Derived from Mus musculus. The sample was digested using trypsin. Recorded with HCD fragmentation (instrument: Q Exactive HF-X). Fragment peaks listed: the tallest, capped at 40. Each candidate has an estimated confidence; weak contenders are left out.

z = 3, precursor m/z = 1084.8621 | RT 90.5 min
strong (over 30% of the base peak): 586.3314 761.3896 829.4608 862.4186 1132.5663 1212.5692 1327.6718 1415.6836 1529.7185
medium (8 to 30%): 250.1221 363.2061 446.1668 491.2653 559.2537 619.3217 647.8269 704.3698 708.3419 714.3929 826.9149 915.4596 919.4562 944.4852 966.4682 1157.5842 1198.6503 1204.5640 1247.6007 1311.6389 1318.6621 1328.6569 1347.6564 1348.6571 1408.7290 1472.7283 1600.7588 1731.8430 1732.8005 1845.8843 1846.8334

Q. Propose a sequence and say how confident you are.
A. MAQDLKDIIEHLNMAGGPADTSDPLQQICK
Reliability: 0.99

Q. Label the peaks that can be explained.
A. 250.1221 y2, 363.2061 y3, 446.1668 b4, 491.2653 y4, 559.2537 b5, 619.3217 y5, 647.8269 b11++, 704.3698 b12++, 708.3419 y13++, 761.3896 b13++, 826.9149 b14++, 829.4608 y7, 862.4186 b15++, 915.4596 b8, 919.4562 b17++, 944.4852 y8, 1132.5663 y10, 1157.5842 b10, 1212.5692 b23++, 1247.6007 y11, 1347.6564 y25++, 1415.6836 y13, 1529.7185 y15, 1600.7588 y16

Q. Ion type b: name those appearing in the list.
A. b4, b5, b8, b10, b11, b12, b13, b14, b15, b17 and b23.

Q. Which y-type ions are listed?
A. y2, y3, y4, y5, y7, y8, y10, y11, y13, y15, y16 and y25.

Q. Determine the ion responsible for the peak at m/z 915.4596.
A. The signal at m/z 915.4596 corresponds to b8, namely the first 8 residues (MAQDLKDI), charge 1+.